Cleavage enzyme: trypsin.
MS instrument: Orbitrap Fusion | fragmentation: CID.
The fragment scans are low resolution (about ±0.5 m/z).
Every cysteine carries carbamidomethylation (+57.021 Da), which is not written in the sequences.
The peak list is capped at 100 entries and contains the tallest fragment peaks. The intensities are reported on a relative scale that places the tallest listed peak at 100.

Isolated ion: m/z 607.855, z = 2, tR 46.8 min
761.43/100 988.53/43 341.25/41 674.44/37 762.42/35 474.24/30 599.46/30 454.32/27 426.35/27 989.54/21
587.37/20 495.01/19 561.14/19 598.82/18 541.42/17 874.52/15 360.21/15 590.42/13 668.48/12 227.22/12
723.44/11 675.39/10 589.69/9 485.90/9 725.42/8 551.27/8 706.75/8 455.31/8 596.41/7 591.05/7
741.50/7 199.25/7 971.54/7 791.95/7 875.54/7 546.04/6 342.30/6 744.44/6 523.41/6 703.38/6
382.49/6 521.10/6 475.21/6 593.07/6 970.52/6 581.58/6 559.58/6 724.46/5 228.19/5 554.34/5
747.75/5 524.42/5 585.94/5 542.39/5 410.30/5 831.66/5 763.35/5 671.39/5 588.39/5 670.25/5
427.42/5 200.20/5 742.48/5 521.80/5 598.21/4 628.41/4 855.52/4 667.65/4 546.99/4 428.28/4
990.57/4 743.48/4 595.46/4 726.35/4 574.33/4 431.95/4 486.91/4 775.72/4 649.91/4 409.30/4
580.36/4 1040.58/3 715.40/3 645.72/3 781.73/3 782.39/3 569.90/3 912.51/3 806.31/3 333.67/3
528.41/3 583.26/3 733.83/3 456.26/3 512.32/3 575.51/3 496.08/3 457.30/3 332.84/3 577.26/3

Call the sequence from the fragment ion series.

A precursor at m/z 607.855 with charge 2+ means a neutral mass of 1213.695 Da.

y series, reading in from the C-terminus, initial value water plus a proton (19.018):
y(n) 360.21: +341.19 = a stretch of undetermined residues
y(n) 474.24: +114.03 = N
y(n) 587.37: +113.13 = L/I
y(n) 674.44: +87.07 = S
y(n) 761.43: +86.99 = S
y(n) 874.52: +113.09 = L/I
y(n) 988.53: +114.01 = N
From the last y ion to the whole peptide (MH+): 226.17 = a gap (could be E + P, or L/I + L/I, in either order)

Beginning at a proton (1.007), read the b ions from the N-terminus:
b2 227.22: +226.21 = a gap (could be E + P, or L/I + L/I, in either order)
b3 341.25: +114.03 = N
b4 454.32: +113.07 = L/I
b5 541.42: +87.10 = S
b6 628.41: +86.99 = S
b7 741.50: +113.09 = L/I
b8 855.52: +114.02 = N
b9 912.51: +56.99 = G
b10 1040.58: +128.07 = K/Q
Mass difference, last b ion to MH+ minus H2O: 156.11 = R

These singly charged ions give only part of the sequence: {226.21}NLSSLNG(K/Q)R. L is written for L/I.

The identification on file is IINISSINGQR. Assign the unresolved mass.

II weighs 226.168, for the gap of 226.21.
Peptide mass: 1213.678 Da (calculated).

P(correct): 99%
Ion assignments: 360.21: y3, 474.24: y4, 587.37: y5, 674.44: y6, 761.43: y7, 874.52: y8, 988.53: y9, 495.01: y9++, 551.27: y10++, 227.22: b2, 341.25: b3, 454.32: b4, 541.42: b5, 628.41: b6, 741.50: b7, 855.52: b8, 912.51: b9, 1040.58: b10, 744.44: y7-NH3, 970.52: y9-H2O, 971.54: y9-NH3, 485.90: y9-H2O++, 523.41: b5-H2O, 723.44: b7-H2O, 199.25: a2, 426.35: a4, 598.82: parent-H2O++, 455.31: b4 isotope, 475.21: y4 isotope, 542.39: b5 isotope, 588.39: y5 isotope, 675.39: y6 isotope, 762.42: y7 isotope, 875.54: y8 isotope, 989.54: y9 isotope